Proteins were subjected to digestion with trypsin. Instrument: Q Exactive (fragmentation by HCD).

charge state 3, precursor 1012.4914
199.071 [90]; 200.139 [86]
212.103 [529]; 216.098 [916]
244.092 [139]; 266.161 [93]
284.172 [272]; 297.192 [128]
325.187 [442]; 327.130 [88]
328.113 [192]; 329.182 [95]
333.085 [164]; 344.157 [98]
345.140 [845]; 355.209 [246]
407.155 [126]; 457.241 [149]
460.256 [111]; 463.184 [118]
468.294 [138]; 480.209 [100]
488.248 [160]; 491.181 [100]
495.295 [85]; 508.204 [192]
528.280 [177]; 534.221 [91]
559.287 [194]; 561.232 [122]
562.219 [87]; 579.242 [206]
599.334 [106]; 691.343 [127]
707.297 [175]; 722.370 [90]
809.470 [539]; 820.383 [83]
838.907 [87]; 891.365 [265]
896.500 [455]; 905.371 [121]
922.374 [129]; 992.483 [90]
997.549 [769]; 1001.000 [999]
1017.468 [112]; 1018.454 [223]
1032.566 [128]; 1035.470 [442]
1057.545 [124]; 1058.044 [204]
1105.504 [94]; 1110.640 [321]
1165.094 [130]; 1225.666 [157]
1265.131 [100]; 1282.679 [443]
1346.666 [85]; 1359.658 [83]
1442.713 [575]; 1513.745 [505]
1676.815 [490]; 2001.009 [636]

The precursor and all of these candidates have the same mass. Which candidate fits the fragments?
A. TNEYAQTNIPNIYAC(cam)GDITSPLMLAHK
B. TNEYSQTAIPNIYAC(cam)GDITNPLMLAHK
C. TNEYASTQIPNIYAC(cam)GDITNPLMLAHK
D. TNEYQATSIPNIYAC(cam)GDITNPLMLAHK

TNEYAQTNIPNIYAC(cam)GDITSPLMLAHK, labeled A. Matched b and y ions by option: 25 for A, 9 for B, 10 for C and 11 for D.

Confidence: 0.99
Fragment ions:
199.071  b2-NH3
212.103  internal-PN
216.098  b2
244.092  internal-NE
266.161  y2-H2O
284.172  y2
325.187  internal-NIP
327.130  b3-H2O
328.113  b3-NH3
329.182  internal-TNI
333.085  internal-C(cam)GD
344.157  internal-QTN
345.140  b3
355.209  y3
407.155  internal-NEY
457.241  internal-QTNI
468.294  y4
480.209  a4
488.248  internal-PNIY
491.181  b4-NH3
508.204  b4
559.287  internal-PNIYA
561.232  b5-H2O
562.219  b5-NH3
579.242  b5
599.334  y5
707.297  b6
809.470  y7
838.907  y15++
896.500  y8
905.371  b8-NH3
992.483  y18-NH3++
997.549  y9
1001.000  y18++
1017.468  b9-H2O
1018.454  b9-NH3
1035.470  b9
1057.545  y19++
1058.044  y19++ isotope
1110.640  y10
1165.094  y21++
1225.666  y11
1282.679  y12
1359.658  b12
1442.713  y13
1513.745  y14
1676.815  y15
2001.009  y18